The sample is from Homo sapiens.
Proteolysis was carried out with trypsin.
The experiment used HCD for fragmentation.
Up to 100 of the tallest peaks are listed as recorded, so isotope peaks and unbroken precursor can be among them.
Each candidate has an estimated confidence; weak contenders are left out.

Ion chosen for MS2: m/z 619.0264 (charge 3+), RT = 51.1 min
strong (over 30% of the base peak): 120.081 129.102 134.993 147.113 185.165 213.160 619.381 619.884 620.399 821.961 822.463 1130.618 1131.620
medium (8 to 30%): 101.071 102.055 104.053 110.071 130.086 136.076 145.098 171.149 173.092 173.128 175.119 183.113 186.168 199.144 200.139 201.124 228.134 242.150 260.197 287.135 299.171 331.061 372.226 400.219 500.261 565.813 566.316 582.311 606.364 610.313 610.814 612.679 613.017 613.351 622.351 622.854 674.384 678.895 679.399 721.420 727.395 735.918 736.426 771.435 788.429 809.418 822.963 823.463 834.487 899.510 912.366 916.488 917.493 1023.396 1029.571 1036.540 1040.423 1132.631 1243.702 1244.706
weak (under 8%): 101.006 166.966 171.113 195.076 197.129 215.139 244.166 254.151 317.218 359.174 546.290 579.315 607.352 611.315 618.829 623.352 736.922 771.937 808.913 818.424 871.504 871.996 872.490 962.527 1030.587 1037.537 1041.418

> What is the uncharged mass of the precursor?
A neutral mass of 1854.057 Da follows from (m/z − 1.00728) × 3.

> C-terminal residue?
Residue: arginine (R).

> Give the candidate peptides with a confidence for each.
LVTANLITIQNKELER
Certainty: 0.99

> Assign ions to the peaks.
175.119  y1
546.290  y4
674.384  y5
788.429  y6
916.488  y7
1029.571  y8
1130.618  y9
565.813  y9++
1243.702  y10
622.351  y10++
678.895  y11++
735.918  y12++
771.435  y13++
821.961  y14++
213.160  b2
287.135  y2-NH3
400.219  y3-NH3
185.165  a2
299.171  internal ANL
101.071  Q immonium
102.055  E immonium
186.168  a2 M+1
566.316  y9++ M+1
622.854  y10++ M+1
623.352  y10++ M+2
679.399  y11++ M+1
736.426  y12++ M+1
736.922  y12++ M+2
771.937  y13++ M+1
822.463  y14++ M+1
822.963  y14++ M+2
823.463  y14++ M+3
917.493  y7 M+1
1131.620  y9 M+1
1132.631  y9 M+2
1244.706  y10 M+1

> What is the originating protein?
Arsenite methyltransferase (AS3MT, Q9HBK9), residues 230 to 245.

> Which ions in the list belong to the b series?
b2.